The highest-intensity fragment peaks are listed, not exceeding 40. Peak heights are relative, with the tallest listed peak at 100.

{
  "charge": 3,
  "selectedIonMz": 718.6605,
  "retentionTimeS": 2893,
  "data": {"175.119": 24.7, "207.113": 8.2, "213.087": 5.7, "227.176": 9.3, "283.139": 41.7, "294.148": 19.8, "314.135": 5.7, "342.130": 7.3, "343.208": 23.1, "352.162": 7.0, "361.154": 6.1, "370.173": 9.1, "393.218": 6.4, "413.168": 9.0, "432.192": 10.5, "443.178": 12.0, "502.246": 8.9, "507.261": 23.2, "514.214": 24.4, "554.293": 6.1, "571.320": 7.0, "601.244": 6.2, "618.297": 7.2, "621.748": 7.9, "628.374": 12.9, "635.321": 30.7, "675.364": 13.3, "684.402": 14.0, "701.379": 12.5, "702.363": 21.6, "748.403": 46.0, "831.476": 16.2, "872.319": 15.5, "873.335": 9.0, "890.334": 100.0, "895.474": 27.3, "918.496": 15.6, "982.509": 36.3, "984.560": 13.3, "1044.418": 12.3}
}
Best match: TPDEASSSDPGQSFIQNVM(ox)K
Match confidence: 99%
Mods: oxidation on M19; Formula: C89H140N24O36S; Calculated monoisotopic mass: 2152.9583 Da; Matched intensity: 71%
Matched peaks: 294.148 = y2 | 393.218 = y3 | 507.261 = y4 | 635.321 = y5 | 748.403 = y6 | 895.474 = y7 | 982.509 = y8 | 314.135 = b3 | 443.178 = b4 | 514.214 = b5 | 601.244 = b6 | 890.334 = b9 | 1044.418 = b11 | 571.320 = y5-CH4SO | 618.297 = y5-NH3 | 684.402 = y6-CH4SO | 831.476 = y7-CH4SO | 872.319 = b9-H2O | 213.087 = internal-PD | 283.139 = internal-PGQ | 342.130 = internal-PDE | 361.154 = internal-NVM(ox) | 370.173 = internal-PGQS | 413.168 = internal-PDEA

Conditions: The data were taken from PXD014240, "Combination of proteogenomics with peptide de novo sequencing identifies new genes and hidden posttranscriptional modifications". This sample is of Sordaria macrospora origin. Digest: trypsin.